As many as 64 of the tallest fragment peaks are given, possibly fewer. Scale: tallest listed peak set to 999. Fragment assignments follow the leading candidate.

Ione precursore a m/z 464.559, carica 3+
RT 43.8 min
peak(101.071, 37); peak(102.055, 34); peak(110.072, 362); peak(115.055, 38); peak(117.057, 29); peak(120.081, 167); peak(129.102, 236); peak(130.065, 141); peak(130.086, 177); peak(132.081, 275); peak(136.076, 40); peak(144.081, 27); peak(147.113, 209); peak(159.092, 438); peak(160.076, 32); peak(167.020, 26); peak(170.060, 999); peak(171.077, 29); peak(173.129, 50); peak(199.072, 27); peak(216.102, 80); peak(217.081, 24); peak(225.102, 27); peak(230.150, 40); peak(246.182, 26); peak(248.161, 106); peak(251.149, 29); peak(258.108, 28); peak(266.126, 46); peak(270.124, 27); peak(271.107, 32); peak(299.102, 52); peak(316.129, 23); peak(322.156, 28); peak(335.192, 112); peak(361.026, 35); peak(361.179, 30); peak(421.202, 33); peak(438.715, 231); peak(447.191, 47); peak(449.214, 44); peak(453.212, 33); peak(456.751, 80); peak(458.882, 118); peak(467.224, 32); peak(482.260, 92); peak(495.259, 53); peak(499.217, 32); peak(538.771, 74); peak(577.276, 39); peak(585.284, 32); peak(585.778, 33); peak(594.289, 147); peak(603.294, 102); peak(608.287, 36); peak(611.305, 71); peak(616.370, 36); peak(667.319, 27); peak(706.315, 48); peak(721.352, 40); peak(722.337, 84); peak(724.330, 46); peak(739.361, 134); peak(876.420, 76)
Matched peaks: 101.071 (Q immonium); 102.055 (E immonium); 110.072 (H immonium); 120.081 (F immonium); 129.102 (y1-H2O); 130.086 (y1-NH3); 147.113 (y1); 159.092 (W immonium); 199.072 (internal ES-H2O); 217.081 (internal ES); 230.150 (y2-H2O); 248.161 (y2); 251.149 (internal LH); 258.108 (internal QE); 266.126 (internal HQ); 316.129 (b2); 335.192 (y3); 361.179 (y6-H2O++); 438.715 (y7++); 447.191 (b7-NH3++); 458.882 (p-NH3+++); 467.224 (internal ESLH); 482.260 (y4); 495.259 (y8++); 538.771 (y9++); 603.294 (y10++); 611.305 (y5); 721.352 (y6-H2O); 722.337 (y6-NH3); 739.361 (y6); 876.420 (y7)
Leading candidate: WESLHQEFSTK (99%)
Modified residues: none
Calculated monoisotopic mass: 1390.6517 Da
Matched intensity: 55%
From protein: Nesprin-1 (SYNE1, Q8NF91)
Protein's organism: Homo sapiens
Observed mass: 1390.655 Da
Residues the ladder does not order: none

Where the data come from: Species of origin: Homo sapiens. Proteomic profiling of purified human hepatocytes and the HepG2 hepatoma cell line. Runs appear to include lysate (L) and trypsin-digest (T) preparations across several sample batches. Recorded for this sample: method: Q Exactive, LC-MS/MS. Proteolytic enzyme: trypsin. These are HCD spectra.